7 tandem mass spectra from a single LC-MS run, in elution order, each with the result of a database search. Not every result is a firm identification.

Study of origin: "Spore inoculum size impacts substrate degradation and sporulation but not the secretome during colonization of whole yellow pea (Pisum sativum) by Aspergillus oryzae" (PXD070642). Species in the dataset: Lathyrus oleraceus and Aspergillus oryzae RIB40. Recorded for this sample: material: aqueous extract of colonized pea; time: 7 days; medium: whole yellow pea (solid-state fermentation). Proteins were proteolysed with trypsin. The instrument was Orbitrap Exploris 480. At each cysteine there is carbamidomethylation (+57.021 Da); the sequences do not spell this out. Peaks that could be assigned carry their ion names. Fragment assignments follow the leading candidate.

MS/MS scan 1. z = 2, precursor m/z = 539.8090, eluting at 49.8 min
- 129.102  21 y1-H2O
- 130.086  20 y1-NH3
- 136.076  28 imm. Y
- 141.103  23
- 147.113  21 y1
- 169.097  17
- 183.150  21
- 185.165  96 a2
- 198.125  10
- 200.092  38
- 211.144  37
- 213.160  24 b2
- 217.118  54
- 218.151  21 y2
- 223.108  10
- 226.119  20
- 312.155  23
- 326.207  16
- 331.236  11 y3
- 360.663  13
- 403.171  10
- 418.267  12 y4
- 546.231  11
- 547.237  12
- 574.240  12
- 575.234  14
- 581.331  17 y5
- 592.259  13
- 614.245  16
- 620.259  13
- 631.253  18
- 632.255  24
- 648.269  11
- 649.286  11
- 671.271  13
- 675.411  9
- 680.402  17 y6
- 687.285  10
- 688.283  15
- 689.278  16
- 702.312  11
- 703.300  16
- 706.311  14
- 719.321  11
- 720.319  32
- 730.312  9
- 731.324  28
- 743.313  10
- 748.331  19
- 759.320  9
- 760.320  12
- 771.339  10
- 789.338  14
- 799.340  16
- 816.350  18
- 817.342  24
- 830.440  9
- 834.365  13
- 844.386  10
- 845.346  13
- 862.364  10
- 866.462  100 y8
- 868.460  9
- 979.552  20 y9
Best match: VLGEVYSLAK
Est. probability: 0.99
Modifications: none
Formula: C50H83N11O15
Order not fixed by the main ion series: G3-E4

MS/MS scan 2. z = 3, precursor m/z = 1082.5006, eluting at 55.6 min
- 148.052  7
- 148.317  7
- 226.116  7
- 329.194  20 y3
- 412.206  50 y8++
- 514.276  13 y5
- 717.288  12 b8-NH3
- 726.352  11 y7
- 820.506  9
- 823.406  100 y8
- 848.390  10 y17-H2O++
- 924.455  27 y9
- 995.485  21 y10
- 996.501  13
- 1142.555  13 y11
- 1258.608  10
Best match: GGAGNDYVILNAQDGSGTNNANFATPPDGQPGR
Est. probability: 0.60
Could also be: none of these (prob. 0.40)

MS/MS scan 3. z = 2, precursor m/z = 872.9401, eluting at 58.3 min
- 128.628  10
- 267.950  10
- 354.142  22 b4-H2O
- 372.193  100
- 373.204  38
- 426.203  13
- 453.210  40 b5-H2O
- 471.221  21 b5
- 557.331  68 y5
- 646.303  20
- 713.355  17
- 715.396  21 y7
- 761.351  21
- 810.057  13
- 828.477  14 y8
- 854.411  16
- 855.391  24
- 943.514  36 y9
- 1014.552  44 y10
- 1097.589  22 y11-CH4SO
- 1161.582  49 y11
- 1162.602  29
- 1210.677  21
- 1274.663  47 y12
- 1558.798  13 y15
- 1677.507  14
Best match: EGANVLM[Oxidation]ADISAPALEK
Est. probability: 0.99
Modifications: oxidation on M7
Formula: C74H125N19O27S
Order not fixed by the main ion series: E1-G2, A3-V5, S11-A12, P13-K17

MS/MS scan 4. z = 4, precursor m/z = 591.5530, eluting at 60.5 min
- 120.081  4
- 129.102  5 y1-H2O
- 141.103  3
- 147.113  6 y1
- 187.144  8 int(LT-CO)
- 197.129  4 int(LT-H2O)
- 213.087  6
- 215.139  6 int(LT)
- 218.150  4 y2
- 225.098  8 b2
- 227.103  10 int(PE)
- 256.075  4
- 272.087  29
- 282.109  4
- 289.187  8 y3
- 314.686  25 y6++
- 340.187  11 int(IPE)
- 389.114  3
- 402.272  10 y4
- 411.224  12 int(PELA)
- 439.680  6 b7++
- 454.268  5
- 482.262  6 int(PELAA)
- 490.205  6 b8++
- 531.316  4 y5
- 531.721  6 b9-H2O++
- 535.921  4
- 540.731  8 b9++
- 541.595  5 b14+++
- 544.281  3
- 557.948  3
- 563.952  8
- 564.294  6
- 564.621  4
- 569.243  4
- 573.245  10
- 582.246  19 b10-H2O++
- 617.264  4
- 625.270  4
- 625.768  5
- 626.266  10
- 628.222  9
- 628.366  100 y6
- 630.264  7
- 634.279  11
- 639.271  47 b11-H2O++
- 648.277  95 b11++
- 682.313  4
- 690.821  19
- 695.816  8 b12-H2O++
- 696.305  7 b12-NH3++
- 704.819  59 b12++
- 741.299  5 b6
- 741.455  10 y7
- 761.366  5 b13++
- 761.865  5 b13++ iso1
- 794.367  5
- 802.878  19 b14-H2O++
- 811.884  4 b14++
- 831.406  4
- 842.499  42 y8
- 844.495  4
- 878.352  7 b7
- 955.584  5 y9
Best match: HSQCDLHTTTNILTIPELAAK
Est. probability: 0.99
Modifications: only the fixed ones
Formula: C101H167N29O34S
Order not fixed by the main ion series: H1-S2, Q3-L6, T10-N11

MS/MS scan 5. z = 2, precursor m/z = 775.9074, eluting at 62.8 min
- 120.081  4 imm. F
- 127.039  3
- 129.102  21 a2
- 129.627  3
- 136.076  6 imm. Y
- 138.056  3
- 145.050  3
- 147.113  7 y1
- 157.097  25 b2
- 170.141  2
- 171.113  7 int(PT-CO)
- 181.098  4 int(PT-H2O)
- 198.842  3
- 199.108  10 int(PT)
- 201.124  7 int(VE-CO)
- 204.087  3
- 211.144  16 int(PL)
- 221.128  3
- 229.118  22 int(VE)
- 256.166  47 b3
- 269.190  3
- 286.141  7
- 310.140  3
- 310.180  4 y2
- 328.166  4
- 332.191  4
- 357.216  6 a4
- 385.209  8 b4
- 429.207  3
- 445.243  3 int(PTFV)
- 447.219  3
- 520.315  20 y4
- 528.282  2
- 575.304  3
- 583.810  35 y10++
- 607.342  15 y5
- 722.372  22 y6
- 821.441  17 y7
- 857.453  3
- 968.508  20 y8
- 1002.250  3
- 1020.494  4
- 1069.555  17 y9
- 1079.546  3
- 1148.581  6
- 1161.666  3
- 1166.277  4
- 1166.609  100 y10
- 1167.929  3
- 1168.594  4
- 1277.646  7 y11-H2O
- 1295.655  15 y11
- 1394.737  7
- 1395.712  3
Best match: GVVEPTFVDSPLYK
Est. probability: 0.99
Modifications: none
Formula: C73H111N15O22
Order not fixed by the main ion series: G1-V2, P11-L12

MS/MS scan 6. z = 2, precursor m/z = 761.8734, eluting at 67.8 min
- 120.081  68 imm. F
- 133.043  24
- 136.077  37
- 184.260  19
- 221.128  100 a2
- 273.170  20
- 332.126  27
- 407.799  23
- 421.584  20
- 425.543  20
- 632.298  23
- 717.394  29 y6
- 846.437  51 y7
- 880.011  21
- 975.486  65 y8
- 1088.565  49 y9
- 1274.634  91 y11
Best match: TFGELEEVLQSDR
Est. probability: 0.90
Modifications: none
Formula: C65H103N17O25
Order not fixed by the main ion series: T1-F2, G3-E4, V8-R13

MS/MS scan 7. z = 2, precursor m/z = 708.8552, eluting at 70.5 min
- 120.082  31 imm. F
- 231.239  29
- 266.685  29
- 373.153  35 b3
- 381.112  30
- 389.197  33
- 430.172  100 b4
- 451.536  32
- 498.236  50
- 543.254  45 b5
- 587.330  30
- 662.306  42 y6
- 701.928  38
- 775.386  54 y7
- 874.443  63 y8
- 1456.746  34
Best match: [Gln->pyro-Glu]-QFNGIVLAEEEGK
Est. probability: 0.90
Modifications: cyclisation to pyroglutamate on the N-terminus
Formula: C63H97N15O22
Order not fixed by the main ion series: Q1-N3, A8-K13